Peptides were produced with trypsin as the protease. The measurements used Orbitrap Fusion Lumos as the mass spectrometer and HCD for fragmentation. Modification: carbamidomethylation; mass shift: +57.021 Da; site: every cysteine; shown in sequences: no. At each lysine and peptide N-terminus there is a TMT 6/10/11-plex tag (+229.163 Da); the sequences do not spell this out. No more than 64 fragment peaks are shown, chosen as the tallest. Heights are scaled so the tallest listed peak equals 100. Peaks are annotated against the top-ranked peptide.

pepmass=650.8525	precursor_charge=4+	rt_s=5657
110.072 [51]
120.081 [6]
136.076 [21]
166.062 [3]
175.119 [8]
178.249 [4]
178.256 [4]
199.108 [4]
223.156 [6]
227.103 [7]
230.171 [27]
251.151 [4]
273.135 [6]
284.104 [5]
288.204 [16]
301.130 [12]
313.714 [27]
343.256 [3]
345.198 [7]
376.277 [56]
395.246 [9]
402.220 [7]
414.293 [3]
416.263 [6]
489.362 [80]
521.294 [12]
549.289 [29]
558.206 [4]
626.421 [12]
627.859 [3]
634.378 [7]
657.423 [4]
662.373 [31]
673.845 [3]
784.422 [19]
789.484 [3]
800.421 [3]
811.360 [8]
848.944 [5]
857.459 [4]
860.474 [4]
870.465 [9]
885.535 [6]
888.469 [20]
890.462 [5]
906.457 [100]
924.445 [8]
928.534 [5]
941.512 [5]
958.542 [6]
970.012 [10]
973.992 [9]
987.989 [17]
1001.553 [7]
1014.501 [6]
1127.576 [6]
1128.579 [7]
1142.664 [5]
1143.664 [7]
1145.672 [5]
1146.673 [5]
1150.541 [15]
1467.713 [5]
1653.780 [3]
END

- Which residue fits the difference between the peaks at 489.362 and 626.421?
  The two peaks differ by 137.059; this matches histidine (H), residue mass 137.059.

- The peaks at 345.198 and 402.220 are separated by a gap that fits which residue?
  The distance between the peaks is 57.022, which fits the residue mass of glycine (G), 57.021.

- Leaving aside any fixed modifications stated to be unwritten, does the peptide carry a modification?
  No.

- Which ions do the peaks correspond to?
  110.072 (imm. H), 120.081 (imm. F), 136.076 (imm. Y), 199.108 (int. PT), 223.156 (int. HL-CO), 227.103 (int. PE), 230.171 (cleaved tag), 251.151 (int. HL), 273.135 (int. YH-CO), 301.130 (int. YH), 313.714 (y_3 2+), 345.198 (b_1), 376.277 (y_1), 395.246 (y_4 2+), 402.220 (b_2), 489.362 (y_2), 521.294 (a_3), 549.289 (b_3), 558.206 (int. PTDED), 626.421 (y_3), 627.859 (b_9 2+), 634.378 (a_4), 662.373 (b_4), 673.845 (y_9 2+), 784.422 (b_12 2+), 789.484 (y_4), 800.421 (y_11 2+), 848.944 (b_13 2+), 860.474 (a_6), 870.465 (b_6-H2O), 888.469 (b_6), 906.457 (b_14 2+), 970.012 (y_14 2+), 987.989 (b_15 2+), 1001.553 (b_7)

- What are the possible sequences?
  DGFLPEIPRPTDEDYHLK, 99%

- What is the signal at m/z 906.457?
  At m/z 906.457: b_14 2+, corresponding to the first 14 residues (DGFLPEIPRPTDED), charge 2+.

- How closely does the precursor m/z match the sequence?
  Taking 650.8495 as the calculated m/z, the error equals +4.6 ppm.

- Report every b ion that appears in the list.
  b1, b2, b3, b4, b6, b7, b9, b12, b13, b14 and b15.

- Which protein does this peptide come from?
  Adenylyltransferase (Dhaf_2449, B8FU63), residues 130 to 147.